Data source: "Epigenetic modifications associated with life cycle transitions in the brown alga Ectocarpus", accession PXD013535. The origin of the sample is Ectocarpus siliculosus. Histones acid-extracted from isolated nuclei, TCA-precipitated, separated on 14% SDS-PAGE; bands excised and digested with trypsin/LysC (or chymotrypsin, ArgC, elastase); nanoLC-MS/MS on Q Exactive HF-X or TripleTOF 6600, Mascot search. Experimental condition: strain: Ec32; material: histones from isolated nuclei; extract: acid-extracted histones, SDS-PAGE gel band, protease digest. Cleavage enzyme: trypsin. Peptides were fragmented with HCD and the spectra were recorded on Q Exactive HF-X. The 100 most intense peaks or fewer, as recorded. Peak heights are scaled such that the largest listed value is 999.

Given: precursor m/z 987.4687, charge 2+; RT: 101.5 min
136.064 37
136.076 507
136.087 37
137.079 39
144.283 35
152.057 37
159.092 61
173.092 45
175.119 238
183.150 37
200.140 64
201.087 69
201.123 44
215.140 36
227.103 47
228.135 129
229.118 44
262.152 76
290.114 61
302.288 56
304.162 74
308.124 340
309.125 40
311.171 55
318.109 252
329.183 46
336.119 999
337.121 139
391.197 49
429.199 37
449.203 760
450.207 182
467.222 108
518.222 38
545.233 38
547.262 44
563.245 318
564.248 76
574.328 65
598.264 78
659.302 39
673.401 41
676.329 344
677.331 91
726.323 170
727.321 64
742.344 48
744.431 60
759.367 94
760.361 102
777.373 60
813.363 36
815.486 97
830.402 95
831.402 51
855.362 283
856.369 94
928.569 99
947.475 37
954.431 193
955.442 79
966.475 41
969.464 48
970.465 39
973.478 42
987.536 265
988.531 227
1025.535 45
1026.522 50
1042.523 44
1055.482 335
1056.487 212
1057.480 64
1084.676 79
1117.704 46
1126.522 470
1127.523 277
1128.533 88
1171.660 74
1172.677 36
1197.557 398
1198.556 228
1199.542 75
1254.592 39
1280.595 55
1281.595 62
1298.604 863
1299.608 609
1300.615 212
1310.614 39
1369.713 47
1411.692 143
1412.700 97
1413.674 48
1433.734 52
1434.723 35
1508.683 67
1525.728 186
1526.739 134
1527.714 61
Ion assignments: 136.076: Y immonium, 137.079: Y immonium isotope, 173.092: internal-TA, 175.119: y1+, 200.140: internal-LN-CO, 201.123: internal-TV, 215.140: internal-IT, 228.135: internal-LN, 229.118: internal-VE, 304.162: y2+, 308.124: a3+, 309.125: a3+ isotope, 311.171: internal-NIT-H2O, 318.109: b3-H2O+, 329.183: internal-NIT, 336.119: b3+, 337.121: b3+ isotope, 391.197: internal-YLN, 449.203: b4+, 450.207: b4+ isotope, 467.222: y3+, 545.233: b5-H2O+, 563.245: b5+, 564.248: b5+ isotope, 598.264: y4+, 659.302: b6-NH3+, 676.329: b6+, 677.331: b6+ isotope, 726.323: y5+, 727.321: y5+ isotope, 759.367: b7-H2O+, 777.373: b7+, 830.402: b8-H2O+, 831.402: b8-H2O+ isotope, 855.362: y6+, 856.369: y6+ isotope, 954.431: y7+, 955.442: y7+ isotope, 1055.482: y8+, 1056.487: y8+ isotope, 1126.522: y9+, 1127.523: y9+ isotope, 1128.533: y9+ 2nd isotope, 1197.557: y10+, 1198.556: y10+ isotope, 1280.595: y11-H2O+, 1281.595: y11-H2O+ isotope, 1298.604: y11+, 1299.608: y11+ isotope, 1300.615: y11+ 2nd isotope, 1411.692: y12+, 1412.700: y12+ isotope, 1525.728: y13+, 1526.739: y13+ isotope
Sequence: (+27.99)-GSYLNITAATVEQMYER
Chance of being right: 80%
Other possibilities: -
Neutral mass: 1972.923 Da